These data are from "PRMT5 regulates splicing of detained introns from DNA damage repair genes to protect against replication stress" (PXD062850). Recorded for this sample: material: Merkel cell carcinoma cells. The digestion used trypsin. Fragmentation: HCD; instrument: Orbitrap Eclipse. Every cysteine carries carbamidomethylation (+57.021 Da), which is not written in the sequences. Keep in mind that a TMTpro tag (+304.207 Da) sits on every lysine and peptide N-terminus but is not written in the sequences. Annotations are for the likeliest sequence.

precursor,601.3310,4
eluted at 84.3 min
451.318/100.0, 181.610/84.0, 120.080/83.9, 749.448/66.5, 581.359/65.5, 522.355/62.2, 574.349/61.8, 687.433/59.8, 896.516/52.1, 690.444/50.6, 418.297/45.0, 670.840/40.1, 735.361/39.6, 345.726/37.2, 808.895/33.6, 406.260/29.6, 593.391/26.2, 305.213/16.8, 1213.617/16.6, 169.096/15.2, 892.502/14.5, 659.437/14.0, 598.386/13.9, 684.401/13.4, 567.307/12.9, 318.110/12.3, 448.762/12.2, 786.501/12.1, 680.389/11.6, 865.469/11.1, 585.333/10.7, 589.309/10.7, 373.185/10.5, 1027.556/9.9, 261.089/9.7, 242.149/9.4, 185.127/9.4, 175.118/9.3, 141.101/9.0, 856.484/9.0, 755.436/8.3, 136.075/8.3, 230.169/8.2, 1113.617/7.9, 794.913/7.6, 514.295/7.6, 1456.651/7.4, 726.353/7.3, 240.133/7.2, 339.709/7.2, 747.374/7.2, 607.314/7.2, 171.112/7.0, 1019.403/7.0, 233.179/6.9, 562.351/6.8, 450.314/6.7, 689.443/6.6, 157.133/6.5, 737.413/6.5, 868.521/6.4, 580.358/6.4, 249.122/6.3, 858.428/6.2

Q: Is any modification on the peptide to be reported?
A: No, none to report.

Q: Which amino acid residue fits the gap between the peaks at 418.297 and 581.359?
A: gap=163.062; residue=tyrosine (Y); residue mass=163.063

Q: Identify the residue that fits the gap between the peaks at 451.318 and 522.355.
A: The residue matching the gap of 71.037 is alanine (A), residue mass 71.037.

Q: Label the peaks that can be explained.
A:
y1+ 451.318
y2+ 522.355
y3+ 593.391
y4+ 690.444
y4++ 345.726
y6+ 892.502
b1+ 418.297
b2+ 581.359
b4+ 749.448
b5+ 896.516
b6+ 1027.556
b8+ 1213.617
a5+ 868.521
int. PA-CO 141.101
int. IA-CO 157.133
int. PA 169.096
int. GI 171.112
int. IA 185.127
int. PAA 240.133
int. GIA 242.149
int. ME 261.089
int. MEG 318.110
immonium F 120.080
immonium Y 136.075
whole tag 305.213

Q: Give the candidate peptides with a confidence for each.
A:
1. LYPAFMEGIALSDPAAK (90%)

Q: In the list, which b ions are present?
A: b1, b2, b4, b5, b6 and b8.